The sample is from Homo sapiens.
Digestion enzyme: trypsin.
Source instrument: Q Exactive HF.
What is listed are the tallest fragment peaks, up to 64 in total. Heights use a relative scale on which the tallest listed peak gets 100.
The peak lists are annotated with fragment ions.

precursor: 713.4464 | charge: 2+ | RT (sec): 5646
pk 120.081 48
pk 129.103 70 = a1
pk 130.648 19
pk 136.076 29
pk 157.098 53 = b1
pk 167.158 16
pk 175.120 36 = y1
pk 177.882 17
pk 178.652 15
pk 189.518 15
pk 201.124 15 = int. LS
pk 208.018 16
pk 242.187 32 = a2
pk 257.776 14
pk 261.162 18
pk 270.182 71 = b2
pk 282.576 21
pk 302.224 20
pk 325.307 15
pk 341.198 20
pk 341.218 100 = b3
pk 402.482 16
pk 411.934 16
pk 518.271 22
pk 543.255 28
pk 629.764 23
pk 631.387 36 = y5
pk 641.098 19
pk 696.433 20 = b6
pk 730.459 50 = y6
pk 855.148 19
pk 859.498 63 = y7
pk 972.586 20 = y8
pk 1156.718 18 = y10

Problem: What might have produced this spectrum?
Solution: [Carbamyl]-LIALLEVLSQKR
Certainty: 85%

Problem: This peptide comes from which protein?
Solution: Filamin-B (FLNB, O75369), residues 50 to 61 (shared; other genes: 1).

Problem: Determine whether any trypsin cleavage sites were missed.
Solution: The peptide has 1, after K11.

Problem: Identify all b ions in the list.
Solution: b1, b2, b3 and b6.